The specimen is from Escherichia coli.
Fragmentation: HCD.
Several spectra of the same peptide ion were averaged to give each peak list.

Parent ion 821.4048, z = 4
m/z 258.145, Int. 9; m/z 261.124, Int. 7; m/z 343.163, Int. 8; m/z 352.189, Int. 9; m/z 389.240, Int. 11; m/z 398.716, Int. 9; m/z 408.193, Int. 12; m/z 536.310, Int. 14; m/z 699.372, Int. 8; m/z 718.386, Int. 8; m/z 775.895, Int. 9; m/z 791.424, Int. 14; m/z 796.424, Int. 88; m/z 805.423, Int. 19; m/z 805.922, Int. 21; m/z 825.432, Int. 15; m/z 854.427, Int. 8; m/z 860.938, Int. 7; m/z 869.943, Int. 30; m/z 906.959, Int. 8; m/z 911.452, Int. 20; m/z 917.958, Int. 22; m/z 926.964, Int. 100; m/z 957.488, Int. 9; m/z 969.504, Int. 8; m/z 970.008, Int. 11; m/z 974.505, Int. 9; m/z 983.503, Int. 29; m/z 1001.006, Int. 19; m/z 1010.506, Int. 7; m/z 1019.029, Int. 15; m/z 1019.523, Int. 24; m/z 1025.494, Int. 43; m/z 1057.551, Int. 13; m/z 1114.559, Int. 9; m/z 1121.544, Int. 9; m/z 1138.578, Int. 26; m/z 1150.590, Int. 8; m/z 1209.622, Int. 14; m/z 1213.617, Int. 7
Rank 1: ELGTKDDLLEVAM(ox)ELE(co2)NIALNDPYFIEK
Probability: 0.50
Close rivals: ELGTKDDLLEVAM(ox)E(co2)LENIALNDPYFIEK 0.40
The site of the modification is ambiguous.
Fragment ions (first sequence):
258.145 → y2-H2O+
261.124 → int(PY)
343.163 → int(LND)
389.240 → y3+
398.716 → y6++
408.193 → int(PYF)
536.310 → y4+
699.372 → y5+
796.424 → y6+
854.427 → b8-H2O+
911.452 → y7+
1025.494 → y8+
1114.559 → b10+
1121.544 → y9-NH3+
1138.578 → y9+
1209.622 → y10+